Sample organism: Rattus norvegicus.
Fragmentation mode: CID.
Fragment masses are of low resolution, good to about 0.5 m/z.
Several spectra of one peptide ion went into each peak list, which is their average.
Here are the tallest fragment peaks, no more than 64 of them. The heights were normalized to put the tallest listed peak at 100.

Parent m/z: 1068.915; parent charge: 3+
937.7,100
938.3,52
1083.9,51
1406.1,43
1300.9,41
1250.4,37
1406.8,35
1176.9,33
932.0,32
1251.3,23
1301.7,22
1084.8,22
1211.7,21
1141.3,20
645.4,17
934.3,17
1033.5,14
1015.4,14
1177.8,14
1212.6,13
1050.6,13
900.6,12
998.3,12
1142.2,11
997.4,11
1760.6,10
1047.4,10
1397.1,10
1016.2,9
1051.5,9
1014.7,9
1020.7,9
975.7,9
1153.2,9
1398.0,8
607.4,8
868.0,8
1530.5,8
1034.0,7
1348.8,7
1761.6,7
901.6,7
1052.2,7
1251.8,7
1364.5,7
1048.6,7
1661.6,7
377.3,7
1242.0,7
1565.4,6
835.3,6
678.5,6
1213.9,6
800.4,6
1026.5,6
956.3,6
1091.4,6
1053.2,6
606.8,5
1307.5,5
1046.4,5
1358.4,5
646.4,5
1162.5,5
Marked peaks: {"y8+": 900.6, "y9+": 1015.4, "y11+": 1211.7, "y12+": 1348.8, "y16++": 934.3, "y19++": 1083.9, "y20++": 1141.3, "y21++": 1176.9, "y22++": 1250.4, "y23++": 1300.9, "y25++": 1406.1, "y25+++": 937.7, "b18++": 997.4, "b19++": 1046.4, "b21++": 1153.2, "b4-H2O+": 377.3, "b8-H2O+": 835.3, "y25-H2O++ or y25-NH3++": 1397.1, "y8+ isotope": 901.6, "y11+ isotope": 1212.6}
Match: Q(-17.03)GLLPLTFADPSDYNKIHPVDKLTIQGLK
How sure: probable
Modifications: cyclisation to pyroglutamate on Q1
Molecular formula: C148H234N36O43
Monoisotopic mass: 3203.7231 Da
Intensity explained: 49%
Protein: Aconitate hydratase, mitochondrial (Aco2, Q9ER34)
Location: 702-730
Species: Rattus norvegicus